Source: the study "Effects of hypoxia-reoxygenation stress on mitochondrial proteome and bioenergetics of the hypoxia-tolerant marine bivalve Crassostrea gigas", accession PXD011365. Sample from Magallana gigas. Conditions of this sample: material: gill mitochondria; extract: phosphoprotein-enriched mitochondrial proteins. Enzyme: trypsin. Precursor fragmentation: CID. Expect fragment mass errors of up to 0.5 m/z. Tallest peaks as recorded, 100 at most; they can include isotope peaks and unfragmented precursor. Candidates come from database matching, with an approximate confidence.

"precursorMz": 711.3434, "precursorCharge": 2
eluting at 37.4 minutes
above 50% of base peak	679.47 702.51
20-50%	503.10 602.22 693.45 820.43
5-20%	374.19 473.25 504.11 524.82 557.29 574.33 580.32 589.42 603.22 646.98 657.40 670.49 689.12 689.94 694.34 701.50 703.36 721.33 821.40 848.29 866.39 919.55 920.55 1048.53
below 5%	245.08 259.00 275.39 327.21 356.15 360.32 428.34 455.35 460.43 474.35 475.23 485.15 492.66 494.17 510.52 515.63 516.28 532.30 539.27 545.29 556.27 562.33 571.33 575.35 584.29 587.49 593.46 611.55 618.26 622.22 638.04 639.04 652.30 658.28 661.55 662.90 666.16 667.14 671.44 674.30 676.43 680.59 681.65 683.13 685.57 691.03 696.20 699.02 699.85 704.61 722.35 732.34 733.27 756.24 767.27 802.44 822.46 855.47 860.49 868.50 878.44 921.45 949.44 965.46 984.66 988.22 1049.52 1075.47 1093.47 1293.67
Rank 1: [Acetyl]-SDEEVVM[Oxidation]TPTKK
Certainty: 99%
Modified residues: acetylation on the N-terminus and oxidation on M7
Monoisotopic mass: 1420.6756 Da
Precursor error: -2.3 ppm
Explained intensity: 52%
Cleavages seen: 8 of 11
Neutral mass: 1420.672 Da
Order not fixed by the main ion series: P9-K12
Labelled peaks: 473.25 y4, 574.33 y5, 721.33 y6, 820.43 y7, 919.55 y8, 1048.53 y9, 524.82 y9^2, 589.42 y10^2, 646.98 y11^2, 245.08 b2, 374.19 b3, 503.10 b4, 602.22 b5, 848.29 b7, 949.44 b8, 455.35 y4-18, 557.29 y5-17, 802.44 y7-18, 580.32 y10-18^2, 356.15 b3-18, 485.15 b4-18, 584.29 b5-18, 702.51 prec-18^2, 474.35 y4 M+1, 504.11 b4 M+1, 575.35 y5 M+1, 603.22 b5 M+1, 722.35 y6 M+1, 821.40 y7 M+1, 920.55 y8 M+1, 1049.52 y9 M+1